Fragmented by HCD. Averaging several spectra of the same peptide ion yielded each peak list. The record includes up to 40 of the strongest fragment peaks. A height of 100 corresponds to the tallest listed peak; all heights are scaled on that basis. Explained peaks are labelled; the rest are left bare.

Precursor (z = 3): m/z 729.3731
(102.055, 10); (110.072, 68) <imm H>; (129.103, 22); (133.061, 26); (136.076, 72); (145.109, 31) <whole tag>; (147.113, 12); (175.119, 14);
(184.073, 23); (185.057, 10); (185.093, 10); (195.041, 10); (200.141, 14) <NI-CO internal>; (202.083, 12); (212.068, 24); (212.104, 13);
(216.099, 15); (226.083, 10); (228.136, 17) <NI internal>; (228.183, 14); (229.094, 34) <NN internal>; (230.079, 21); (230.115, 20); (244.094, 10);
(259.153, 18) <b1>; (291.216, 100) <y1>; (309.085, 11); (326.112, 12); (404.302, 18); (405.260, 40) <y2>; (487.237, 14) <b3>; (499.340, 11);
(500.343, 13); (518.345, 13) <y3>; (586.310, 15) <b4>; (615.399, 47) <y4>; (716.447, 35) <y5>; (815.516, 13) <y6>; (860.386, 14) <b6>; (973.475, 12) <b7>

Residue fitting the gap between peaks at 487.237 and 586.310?
The residue matching the gap of 99.073 is valine (V), residue mass 99.068.

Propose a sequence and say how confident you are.
(+144.10)-NNNVC(+57.02)NIM(+15.99)NHVTPLNK(+144.10) (99%)

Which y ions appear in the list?
y1, y2, y3, y4, y5 and y6.